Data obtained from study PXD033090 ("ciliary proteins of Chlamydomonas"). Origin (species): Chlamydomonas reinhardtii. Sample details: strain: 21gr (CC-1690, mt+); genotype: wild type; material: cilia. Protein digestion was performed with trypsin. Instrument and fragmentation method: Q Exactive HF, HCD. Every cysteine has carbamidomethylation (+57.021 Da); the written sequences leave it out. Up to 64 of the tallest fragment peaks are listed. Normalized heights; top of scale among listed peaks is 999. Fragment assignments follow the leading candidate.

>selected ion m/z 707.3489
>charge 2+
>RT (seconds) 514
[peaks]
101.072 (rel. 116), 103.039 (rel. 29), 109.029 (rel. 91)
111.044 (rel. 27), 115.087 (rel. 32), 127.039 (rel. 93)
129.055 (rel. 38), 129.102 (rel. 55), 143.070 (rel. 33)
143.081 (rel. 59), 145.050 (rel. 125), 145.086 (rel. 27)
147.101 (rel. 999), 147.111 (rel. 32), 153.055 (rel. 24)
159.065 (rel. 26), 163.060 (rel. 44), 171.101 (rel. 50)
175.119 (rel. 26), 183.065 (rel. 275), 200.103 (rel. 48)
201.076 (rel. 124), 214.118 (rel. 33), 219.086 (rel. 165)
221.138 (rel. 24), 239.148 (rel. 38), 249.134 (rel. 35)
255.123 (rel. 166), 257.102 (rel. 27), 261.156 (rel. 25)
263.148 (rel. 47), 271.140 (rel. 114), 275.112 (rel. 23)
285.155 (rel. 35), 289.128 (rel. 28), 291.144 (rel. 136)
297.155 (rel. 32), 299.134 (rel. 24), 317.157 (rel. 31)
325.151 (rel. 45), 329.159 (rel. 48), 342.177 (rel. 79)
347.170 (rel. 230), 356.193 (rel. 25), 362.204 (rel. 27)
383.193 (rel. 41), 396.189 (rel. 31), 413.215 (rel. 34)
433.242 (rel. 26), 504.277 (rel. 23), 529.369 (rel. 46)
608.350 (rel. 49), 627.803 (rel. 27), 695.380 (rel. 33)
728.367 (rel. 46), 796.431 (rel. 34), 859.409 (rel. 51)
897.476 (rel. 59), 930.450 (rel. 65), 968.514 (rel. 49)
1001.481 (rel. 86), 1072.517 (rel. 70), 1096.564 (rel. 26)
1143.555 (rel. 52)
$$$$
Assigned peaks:
immonium Q: 101.072
b3: 271.140
y11: 1001.481
b4: 342.177
y12: 1072.517
y10: 930.450
b2: 143.081
y1-H2O: 129.102
y13: 1143.555
y9: 859.409
y8: 728.367
b4-NH3: 325.151
b5: 413.215
a2: 115.087
y1: 147.111
b5-NH3: 396.189
y4: 362.204
y14-NH3^2+: 627.803
y5: 433.242
y3: 261.156
y6: 504.277
Candidate: AAQAAAAMSHAATGGK (0.99)
Modifications: none; Elemental formula: C57H96N20O20S; Calculated mass: 1412.6830 Da; Precursor error: +0.1 ppm; Bonds covered: 12 of 15; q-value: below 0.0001; Source protein: Uncharacterized protein (CHLRE_07g313900v5, A0A2K3DII5); Position in protein: 274-289; Organism: Chlamydomonas reinhardtii; Precursor neutral mass: 1412.683 Da; Residues whose order the peaks leave open: S9-H10
Another precursor seems to contribute: GSSSGAATTSPAPAPR (2+, m/z 707.85): y1 175.119, y6 608.350, y7 695.380, y8 796.431, y9 897.476, y10 968.514